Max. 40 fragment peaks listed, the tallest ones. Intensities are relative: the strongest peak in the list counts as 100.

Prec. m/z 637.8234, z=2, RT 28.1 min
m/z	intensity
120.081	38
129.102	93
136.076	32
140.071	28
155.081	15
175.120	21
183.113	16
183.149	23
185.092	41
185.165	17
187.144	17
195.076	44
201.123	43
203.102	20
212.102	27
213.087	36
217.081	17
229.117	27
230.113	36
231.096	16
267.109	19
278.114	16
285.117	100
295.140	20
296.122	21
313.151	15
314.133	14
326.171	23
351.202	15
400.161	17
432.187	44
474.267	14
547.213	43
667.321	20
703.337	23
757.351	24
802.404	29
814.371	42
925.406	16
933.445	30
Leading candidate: EVIMVNDEVAR (very high, 99%)
Formula: C53H91N15O19S
Precursor error: -1.1 ppm
Cleavages seen: 6 of 10
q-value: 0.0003
Measured neutral mass: 1273.632 Da
Termini: one end was not made by the enzyme
Residues whose order the peaks leave open: E1-V2, N6-D7, E8-A10
Fragment matches: 175.120 [y1 +R]; 474.267 [y4 +EVA]; 703.337 [y6 +ND]; 802.404 [y7 +V]; 933.445 [y8 +M]; 229.117 [b2 +EV]; 201.123 [a2]

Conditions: Experimental condition: organism: Alternaria alternata; material: resting conidia. Protease for the digest: trypsin. MS/MS acquired on Q Exactive.